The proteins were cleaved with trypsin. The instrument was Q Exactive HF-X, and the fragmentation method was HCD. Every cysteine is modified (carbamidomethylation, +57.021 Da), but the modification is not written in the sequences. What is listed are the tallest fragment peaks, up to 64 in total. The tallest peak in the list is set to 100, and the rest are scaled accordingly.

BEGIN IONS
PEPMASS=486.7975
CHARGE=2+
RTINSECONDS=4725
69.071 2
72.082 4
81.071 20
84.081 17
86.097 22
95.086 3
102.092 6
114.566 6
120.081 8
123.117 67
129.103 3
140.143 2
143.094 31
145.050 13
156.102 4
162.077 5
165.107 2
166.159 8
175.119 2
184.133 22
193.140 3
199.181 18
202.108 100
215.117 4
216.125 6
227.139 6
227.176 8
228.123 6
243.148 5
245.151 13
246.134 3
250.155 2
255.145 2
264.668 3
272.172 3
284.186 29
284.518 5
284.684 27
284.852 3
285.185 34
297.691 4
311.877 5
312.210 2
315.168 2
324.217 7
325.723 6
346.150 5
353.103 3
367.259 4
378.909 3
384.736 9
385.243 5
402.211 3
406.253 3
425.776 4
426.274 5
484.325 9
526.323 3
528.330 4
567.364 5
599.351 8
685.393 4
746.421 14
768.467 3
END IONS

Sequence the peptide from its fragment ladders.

Precursor neutral mass is 971.580 Da (m/z 486.7975, charge state 2+).

Reading the y ions from the C-terminus, with water plus a proton (19.018) as the start:
y1 175.119: +156.101 = R
y2 272.172: +97.053 = P
y4 484.325: +212.153 = a mass that would fit L/I + V
y5 599.351: +115.026 = D
y6 746.421: +147.070 = F
Subtracting the last y ion from MH+: 226.17 = maybe L/I + L/I

Result: [226.17]FD[212.153]PR, incomplete where a mass is shown.

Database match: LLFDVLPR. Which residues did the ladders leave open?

Gap 226.17 -> LL (226.168)
Gap 212.153 -> VL (212.152)
The whole peptide comes to 971.580 Da, against 971.580 measured.

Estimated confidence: 0.98
Ions assigned: 86.097 (immonium L/I) | 199.181 (a(2)) | 746.421 (y(6)) | 484.325 (y(4)) | 120.081 (immonium F) | 227.176 (b(2)) | 599.351 (y(5)) | 72.082 (immonium V) | 272.172 (y(2)) | 175.119 (y(1)) | 255.145 (y(2)-NH3)